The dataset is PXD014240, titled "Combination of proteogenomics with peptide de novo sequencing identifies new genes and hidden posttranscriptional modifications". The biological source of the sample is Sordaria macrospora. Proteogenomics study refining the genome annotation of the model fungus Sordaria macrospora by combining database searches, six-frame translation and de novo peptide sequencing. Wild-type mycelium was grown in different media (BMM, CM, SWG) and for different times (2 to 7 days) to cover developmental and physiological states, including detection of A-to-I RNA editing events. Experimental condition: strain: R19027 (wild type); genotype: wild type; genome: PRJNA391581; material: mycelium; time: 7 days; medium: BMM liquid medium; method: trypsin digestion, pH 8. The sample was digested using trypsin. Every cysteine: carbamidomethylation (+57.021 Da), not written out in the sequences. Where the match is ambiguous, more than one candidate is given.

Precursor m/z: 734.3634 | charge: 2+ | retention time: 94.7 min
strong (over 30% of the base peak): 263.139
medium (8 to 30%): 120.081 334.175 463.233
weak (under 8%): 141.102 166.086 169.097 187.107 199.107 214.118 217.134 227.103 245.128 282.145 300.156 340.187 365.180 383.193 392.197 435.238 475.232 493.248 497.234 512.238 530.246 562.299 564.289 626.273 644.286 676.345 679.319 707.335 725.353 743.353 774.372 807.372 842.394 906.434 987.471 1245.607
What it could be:
#1 VNPTTTEPFFAPF 0.99
PTMs: none; Elemental formula: C71H98N14O20; Calculated mass: 1466.7082 Da; Matched intensity: 75%; Cleavages seen: 6 of 12; Observed mass: 1466.712 Da; Peptide ends: one end was not made by the enzyme; Stretches of unproven order: V1-N2, P3-E7, P8-F9
Fragment matches: 120.08 (immonium F) | 141.10 (int AP-CO) | 166.09 (y1) | 169.10 (int AP) | 199.11 (int PT) | 214.12 (b2) | 227.10 (int EP) | 245.13 (y2-H2O) | 263.14 (y2) | 282.15 (int PTT-H2O) | 300.16 (int PTT) | 334.18 (y3) | 392.20 (int PFF) | 463.23 (y4-H2O) | 530.25 (int PTTTE) | 725.35 (y6) | 743.35 (b7) | 987.47 (b9)